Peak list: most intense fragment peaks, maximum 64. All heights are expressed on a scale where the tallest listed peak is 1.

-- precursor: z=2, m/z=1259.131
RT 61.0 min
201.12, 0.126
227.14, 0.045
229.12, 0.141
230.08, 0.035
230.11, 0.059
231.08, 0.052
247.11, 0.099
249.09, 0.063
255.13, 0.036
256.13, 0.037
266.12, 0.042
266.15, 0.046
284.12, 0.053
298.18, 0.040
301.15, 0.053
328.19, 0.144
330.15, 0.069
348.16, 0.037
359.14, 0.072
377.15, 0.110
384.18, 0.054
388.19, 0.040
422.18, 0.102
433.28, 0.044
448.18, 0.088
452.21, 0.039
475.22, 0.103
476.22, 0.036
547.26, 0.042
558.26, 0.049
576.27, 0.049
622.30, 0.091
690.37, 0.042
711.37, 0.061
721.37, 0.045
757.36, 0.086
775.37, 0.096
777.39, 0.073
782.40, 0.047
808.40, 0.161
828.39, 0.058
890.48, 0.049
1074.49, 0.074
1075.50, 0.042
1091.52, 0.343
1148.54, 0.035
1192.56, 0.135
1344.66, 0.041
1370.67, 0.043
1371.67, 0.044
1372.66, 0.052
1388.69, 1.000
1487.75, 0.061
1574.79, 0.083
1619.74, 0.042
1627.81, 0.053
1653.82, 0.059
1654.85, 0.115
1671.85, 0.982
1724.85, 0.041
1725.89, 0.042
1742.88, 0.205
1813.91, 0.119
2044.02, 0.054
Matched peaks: {"y3 +SC[Carbamidomethyl]R": 422.18, "y5 +SI": 622.30, "y6 +V": 721.37, "y7 +S": 808.40, "y10 +PGE": 1091.52, "y11 +T": 1192.56, "y17": 1742.88, "y18 +A": 1813.91, "b2 +DI": 229.12, "b3 +V": 328.19, "b4 +M[Oxidation]": 475.22, "b5 +T": 576.27, "b7 +QA": 775.37, "y10-17": 1074.49, "y17-18": 1724.85, "b5-18": 558.26, "b7-64": 711.37, "b7-18": 757.36, "a2": 201.12, "int(PSA)": 256.13, "int(PGE)": 284.12, "int(VTP)": 298.18, "int(TQA)": 301.15, "int(VM[Oxidation]T)": 348.16, "int(M[Oxidation]TQ-18)": 359.14, "int(M[Oxidation]TQ)": 377.15, "int(M[Oxidation]TQA)": 448.18, "int(VM[Oxidation]TQ)": 476.22}
Sequence: DIVM[Oxidation]TQAT[Dehydrated]PSALVTPGESVSISC[Carbamidomethyl]R
P(correct): 30%
Could also be: DIVM[Oxidation]TQT[Dehydrated]APSALVTPGESVSISC[Carbamidomethyl]R, 5%
The order of two neighbouring residues is in doubt.

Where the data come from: Cleaved with trypsin. Which instrument and fragmentation? Q Exactive and HCD.